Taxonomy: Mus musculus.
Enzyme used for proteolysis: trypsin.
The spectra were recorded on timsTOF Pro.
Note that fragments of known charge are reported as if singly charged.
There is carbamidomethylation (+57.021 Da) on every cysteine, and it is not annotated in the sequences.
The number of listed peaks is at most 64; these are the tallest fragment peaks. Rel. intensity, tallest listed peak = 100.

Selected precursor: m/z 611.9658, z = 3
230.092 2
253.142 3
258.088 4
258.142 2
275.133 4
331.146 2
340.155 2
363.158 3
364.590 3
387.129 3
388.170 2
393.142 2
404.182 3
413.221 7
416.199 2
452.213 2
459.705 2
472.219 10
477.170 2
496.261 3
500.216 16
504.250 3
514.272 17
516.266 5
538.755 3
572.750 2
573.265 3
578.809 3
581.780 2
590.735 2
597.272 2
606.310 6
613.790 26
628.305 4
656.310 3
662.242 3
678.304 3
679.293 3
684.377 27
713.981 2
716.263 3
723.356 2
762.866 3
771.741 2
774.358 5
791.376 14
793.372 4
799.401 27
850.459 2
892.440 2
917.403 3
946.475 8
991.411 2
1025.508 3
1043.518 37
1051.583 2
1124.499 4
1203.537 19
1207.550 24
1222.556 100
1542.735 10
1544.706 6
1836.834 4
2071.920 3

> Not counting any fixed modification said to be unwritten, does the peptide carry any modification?
The answer is no.

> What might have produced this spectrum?
YKPCEIPFDGLTTHR (99%)

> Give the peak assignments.
258.09 int PC | 275.13 b4(2+) | 413.22 y3 | 496.26 y4-H2O | 500.22 int PCEI | 514.27 y4 | 578.81 y10(2+) | 597.27 int PCEIP | 678.30 b5 | 684.38 y6 | 723.36 y12(2+) | 762.87 y13-H2O(2+) | 774.36 b6-NH3 | 791.38 b6 | 799.40 y7 | 946.48 y8 | 1025.51 y9-H2O | 1043.52 y9 | 1207.55 b10 | 1542.74 y13

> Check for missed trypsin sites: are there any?
No missed sites.